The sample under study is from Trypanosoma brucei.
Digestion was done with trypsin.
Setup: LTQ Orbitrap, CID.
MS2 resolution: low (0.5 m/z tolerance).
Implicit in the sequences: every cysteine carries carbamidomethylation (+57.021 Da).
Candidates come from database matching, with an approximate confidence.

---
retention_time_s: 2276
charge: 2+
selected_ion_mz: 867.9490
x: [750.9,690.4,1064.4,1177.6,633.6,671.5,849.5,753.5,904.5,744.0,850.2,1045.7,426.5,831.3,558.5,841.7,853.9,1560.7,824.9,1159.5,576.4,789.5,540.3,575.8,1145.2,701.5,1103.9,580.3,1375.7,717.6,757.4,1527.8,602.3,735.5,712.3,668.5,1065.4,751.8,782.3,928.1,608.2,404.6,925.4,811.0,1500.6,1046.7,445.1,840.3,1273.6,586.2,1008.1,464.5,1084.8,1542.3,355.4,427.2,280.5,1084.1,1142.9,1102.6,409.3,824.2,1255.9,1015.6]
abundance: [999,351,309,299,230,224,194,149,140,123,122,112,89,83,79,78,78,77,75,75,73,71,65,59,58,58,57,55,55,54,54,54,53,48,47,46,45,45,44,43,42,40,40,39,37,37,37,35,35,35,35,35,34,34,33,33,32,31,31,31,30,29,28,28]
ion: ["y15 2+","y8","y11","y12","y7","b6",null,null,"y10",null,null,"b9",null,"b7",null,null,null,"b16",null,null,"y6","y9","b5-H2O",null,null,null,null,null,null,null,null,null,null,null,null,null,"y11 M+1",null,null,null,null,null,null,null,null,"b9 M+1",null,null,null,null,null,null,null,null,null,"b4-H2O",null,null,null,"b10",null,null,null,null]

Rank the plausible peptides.
SFPLLLCDVGGGGSTVR
Estimated confidence: 99%
Not ruled out: none in contention

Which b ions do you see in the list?
b6, b7, b9, b10 and b16.